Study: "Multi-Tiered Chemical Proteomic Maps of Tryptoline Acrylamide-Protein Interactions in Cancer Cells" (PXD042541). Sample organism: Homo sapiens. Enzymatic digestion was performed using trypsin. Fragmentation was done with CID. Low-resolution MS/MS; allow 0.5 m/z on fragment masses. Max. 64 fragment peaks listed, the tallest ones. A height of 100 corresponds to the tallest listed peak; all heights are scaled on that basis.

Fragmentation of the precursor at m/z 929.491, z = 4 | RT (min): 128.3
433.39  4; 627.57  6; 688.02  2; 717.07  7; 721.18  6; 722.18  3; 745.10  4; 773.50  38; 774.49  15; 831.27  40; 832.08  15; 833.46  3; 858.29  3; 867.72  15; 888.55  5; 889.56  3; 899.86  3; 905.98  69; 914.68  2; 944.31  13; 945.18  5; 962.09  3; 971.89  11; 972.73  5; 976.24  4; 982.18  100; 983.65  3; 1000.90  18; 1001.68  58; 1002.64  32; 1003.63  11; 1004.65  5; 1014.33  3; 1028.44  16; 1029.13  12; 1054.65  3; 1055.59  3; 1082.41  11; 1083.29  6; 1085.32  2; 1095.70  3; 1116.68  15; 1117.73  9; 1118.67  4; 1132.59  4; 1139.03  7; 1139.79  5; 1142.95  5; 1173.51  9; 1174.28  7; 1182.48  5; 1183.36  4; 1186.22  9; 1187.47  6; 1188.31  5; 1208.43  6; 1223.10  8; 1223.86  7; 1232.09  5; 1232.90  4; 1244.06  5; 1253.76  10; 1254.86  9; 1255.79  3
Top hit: (+304.21)-QGPGEPPPRPDLDPELYLSVHDPAGALQAAFR 99%
PTMs: a TMTpro tag on the N-terminus
Explained intensity: 42%
Cleavages seen: 10 of 31
Protein match: Tapasin (TAPBP, O15533)
Protein positions: 49-80
Taxon: Homo sapiens
Neutral mass: 3713.935 Da
Stretches of unproven order: G2-E5, P6-D13, P14-E15, L18-V20, P23-A24, G25-R32
Annotated peaks: b1 (433.39), b5 (773.50), b5 iso1 (774.49), b13++ (831.27), y8 (833.46), b15++ (944.31), y10-H2O (983.65), b16++ (1000.90), y10 (1001.68), y10 iso1 (1002.64), y19++ (1028.44), b17++ (1082.41), y11 (1116.68), y11 iso1 (1117.73), b20-H2O++ or b20-NH3++ (1223.10), y12 (1253.76), y12 iso1 (1254.86)